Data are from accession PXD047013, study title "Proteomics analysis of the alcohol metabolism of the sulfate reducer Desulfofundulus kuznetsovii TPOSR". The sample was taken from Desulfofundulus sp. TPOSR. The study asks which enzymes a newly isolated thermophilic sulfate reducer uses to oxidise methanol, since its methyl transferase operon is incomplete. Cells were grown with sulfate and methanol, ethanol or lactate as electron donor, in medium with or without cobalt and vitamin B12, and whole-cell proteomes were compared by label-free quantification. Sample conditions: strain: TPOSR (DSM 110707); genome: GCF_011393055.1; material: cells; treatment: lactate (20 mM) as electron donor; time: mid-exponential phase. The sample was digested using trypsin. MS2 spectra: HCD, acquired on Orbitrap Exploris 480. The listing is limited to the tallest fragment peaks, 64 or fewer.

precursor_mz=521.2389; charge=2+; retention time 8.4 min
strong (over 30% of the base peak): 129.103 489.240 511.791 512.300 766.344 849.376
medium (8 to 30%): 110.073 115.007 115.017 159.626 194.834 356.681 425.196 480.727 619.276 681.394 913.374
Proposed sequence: KM[Oxidation]FEEGER
Confidence: 90%
Modifications: oxidation on M2 | Monoisotopic mass: 1040.4597 Da | Precursor mass error: +3.4 ppm | Explained intensity: 34% | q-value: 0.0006 | Protein: Pyridoxal phosphate-dependent aminotransferase (GFC01_11830, A0A6N7IS50) | Position in protein: 19-26 | Measured neutral mass: 1040.463 Da
Fragment matches:
489.24	parent-CH4SO++
619.28	y5+
766.34	y6+
849.38	y7-CH4SO+
913.37	y7+